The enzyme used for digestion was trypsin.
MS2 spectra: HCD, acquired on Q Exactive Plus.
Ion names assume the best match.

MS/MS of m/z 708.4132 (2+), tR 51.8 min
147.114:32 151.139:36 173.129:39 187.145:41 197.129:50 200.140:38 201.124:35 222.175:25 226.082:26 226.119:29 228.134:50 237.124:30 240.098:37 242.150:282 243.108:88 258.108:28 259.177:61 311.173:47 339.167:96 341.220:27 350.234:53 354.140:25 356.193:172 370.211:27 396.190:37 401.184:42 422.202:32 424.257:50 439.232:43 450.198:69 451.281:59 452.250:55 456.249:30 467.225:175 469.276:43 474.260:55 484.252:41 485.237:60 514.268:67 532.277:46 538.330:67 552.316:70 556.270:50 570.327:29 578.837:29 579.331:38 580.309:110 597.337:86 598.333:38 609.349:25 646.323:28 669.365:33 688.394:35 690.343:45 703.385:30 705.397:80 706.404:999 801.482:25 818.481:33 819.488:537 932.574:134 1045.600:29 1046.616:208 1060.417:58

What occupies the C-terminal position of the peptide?
K = lysine.

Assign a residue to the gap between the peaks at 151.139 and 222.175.
The two peaks differ by 71.036; this matches alanine (A), residue mass 71.037.

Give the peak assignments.
151.139 = y1 +K(+4) | 222.175 = y2 +A | 350.234 = y4 +GA | 451.281 = y5 +T | 609.349 = y7 +AS | 706.404 = y8 +P | 819.488 = y9 +I | 932.574 = y10 +I | 1046.616 = y11 +N | 242.150 = b3 +GAL | 370.211 = b4 +Q | 484.252 = b5 +N | 597.337 = b6 +I | 688.394 = y8-H2O | 801.482 = y9-H2O | 578.837 = y12-H2O++ | 467.225 = b5-NH3 | 579.331 = b6-H2O | 580.309 = b6-NH3 | 200.140 = NI-CO internal | 228.134 = NI internal | 243.108 = QN internal | 341.220 = NII internal | 356.193 = LQN internal | 469.276 = LQNI internal | 485.237 = PASTGA internal

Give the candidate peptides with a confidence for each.
GALQNIIPASTGAAK(+4) (0.99)

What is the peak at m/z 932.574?
The peak at m/z 932.574 is y10: the last 10 residues (IIPASTGAAK), charge 1+.

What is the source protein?
Glyceraldehyde-3-phosphate dehydrogenase (GAPDH, P04406), residues 201 to 215.

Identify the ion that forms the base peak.
Assignment for m/z 706.404: y8, i.e. the last 8 residues (PASTGAAK), charge 1+.